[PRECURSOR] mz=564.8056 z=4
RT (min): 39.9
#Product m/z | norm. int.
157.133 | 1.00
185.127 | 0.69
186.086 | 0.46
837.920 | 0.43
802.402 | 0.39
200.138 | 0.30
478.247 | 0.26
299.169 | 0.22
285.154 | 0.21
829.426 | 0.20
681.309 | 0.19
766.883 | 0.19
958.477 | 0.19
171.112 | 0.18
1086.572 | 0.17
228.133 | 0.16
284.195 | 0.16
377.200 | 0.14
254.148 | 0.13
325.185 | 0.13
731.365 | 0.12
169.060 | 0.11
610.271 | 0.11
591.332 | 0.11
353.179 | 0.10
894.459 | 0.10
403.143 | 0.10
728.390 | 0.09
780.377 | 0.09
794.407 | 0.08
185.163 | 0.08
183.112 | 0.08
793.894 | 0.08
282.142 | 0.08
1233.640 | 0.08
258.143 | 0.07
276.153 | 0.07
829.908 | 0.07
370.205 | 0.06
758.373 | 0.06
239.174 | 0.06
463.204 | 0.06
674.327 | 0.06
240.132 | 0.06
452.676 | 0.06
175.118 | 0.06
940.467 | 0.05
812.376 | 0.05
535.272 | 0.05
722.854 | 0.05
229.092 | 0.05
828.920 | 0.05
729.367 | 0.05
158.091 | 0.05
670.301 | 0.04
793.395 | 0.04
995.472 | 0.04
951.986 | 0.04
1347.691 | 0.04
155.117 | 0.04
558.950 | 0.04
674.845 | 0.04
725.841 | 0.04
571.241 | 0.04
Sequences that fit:
  ALVANLAAANNFKETHLTTEK (0.99)
Formula: C99H162N28O32; Organism: Phaeodactylum tricornutum; Neutral mass: 2255.193 Da
Identified fragments:
* 157.133 = a2
* 185.127 = b2
* 186.086 = int. AN
* 837.920 = y15^2
* 802.402 = y14^2
* 200.138 = int. NL-28
* 478.247 = y4
* 299.169 = int. ANL
* 285.154 = int. VAN
* 766.883 = y13^2
* 958.477 = y8
* 171.112 = int. VA
* 1086.572 = y9
* 228.133 = int. NL
* 284.195 = b3
* 377.200 = y3
* 731.365 = y12^2
* 591.332 = y5
* 894.459 = y16^2
* 728.390 = y6
* 793.894 = y14-17^2
* 1233.640 = y10
* 258.143 = y2-18
* 276.153 = y2
* 370.205 = int. ANLA
* 758.373 = y13-17^2
* 940.467 = y8-18
* 535.272 = y14^3
* 722.854 = y12-17^2
* 229.092 = int. NN
* 828.920 = y15-18^2
* 158.091 = int. AN-28
* 793.395 = y14-18^2
* 1347.691 = y11
* 558.950 = y15^3
Another precursor seems to contribute: AGLPDDKDVVAFQC[+57.0215]R (3+, m/z 564.28): y1 175.118, y3 463.204, y4 610.271, y5 681.309, y6 780.377, b8 812.376

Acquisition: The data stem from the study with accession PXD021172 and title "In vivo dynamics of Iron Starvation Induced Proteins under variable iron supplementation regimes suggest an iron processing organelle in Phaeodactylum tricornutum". Sampled organism(s): Phaeodactylum tricornutum. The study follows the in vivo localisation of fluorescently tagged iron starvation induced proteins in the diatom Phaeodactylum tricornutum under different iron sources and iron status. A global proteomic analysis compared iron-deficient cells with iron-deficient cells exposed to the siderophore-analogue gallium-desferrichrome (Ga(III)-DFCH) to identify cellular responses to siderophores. The sample: material: cells. Protein cleavage by trypsin. The spectra were recorded on Q Exactive Plus.